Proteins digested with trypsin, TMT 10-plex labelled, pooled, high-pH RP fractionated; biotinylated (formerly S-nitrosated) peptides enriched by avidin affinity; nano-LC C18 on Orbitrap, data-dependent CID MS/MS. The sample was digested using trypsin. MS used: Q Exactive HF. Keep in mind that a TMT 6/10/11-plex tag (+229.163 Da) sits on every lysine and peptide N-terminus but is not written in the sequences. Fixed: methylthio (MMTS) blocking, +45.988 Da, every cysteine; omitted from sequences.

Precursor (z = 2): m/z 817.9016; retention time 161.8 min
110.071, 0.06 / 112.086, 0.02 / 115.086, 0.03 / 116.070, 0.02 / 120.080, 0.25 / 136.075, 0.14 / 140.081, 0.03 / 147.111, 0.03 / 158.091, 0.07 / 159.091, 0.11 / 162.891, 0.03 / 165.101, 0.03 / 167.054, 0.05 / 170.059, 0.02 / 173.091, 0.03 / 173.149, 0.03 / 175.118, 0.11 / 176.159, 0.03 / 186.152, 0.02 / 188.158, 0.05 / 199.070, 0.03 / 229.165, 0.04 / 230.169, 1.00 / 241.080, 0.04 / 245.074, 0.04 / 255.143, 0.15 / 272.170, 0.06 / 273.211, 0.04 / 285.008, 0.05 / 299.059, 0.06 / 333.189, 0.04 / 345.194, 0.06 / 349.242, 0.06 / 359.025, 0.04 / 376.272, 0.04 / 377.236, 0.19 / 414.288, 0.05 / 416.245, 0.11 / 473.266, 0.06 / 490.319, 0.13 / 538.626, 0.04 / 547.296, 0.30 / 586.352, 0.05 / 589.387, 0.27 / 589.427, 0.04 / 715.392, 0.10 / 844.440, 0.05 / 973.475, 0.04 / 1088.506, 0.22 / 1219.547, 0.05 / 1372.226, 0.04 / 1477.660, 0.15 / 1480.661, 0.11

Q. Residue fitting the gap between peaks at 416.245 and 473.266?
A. Taking the difference yields 57.021, in agreement with glycine (G), residue mass 57.021.

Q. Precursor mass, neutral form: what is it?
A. Evaluating 2 × (m/z − 1.00728) gives 1633.789 Da.

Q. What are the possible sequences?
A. WGLEEEDFQPR (prob. 0.99)

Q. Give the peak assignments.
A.
175.118: y1
272.170: y2
547.296: y4
1219.547: y10
416.245: b1
473.266: b2
586.352: b3
715.392: b4
844.440: b5
973.475: b6
1088.506: b7
158.091: y1-NH3
255.143: y2-NH3
112.086: immonium R-NH3
120.080: immonium F
159.091: immonium W
230.169: tag ion